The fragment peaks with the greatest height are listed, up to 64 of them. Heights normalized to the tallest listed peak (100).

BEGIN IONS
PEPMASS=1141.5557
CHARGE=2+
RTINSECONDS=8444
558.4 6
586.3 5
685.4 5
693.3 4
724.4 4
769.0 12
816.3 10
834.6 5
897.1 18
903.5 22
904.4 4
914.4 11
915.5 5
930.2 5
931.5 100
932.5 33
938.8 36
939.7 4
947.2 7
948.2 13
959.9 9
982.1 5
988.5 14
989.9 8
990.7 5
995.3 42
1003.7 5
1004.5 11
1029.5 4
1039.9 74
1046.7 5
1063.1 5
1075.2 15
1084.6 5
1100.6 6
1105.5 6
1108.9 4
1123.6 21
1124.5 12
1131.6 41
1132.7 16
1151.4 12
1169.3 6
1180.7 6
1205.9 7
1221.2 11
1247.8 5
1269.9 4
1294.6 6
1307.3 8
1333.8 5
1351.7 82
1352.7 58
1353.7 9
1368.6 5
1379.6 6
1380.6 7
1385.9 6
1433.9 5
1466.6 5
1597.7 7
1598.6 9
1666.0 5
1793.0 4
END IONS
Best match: [+229.1629]-NNQVMDGYPMPIGQFWR [near certain]
Calculated monoisotopic mass: 2281.0975 Da | Mass error: -0.3 ppm | Explained intensity: 51% | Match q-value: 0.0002 | Stretches of unproven order: N1-Q3, P9-M10, P11-I12, G13-R17
Marked peaks: {"y5": 693.3, "y7": 903.5, "y9": 1131.6, "y10": 1294.6, "y11": 1351.7, "y12": 1466.6, "y13": 1597.7, "b3": 586.3, "b4": 685.4, "b5": 816.3, "b6": 931.5, "b7": 988.5, "b8": 1151.4, "b10": 1379.6, "b6-17": 914.4, "a3": 558.4, "a8": 1123.6, "y7 13C": 904.4, "b6-17 13C": 915.5, "b6 13C": 932.5, "y11 13C": 1352.7}

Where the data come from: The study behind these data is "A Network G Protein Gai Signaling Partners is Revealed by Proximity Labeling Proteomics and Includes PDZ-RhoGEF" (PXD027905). The biological material was derived from Homo sapiens. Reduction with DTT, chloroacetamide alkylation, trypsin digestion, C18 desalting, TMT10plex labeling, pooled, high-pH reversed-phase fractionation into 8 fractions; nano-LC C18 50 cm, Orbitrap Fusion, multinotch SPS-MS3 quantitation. Digestion: trypsin. Spectra were recorded on Orbitrap Fusion using CID fragmentation. Expect fragment mass errors of up to 0.5 m/z.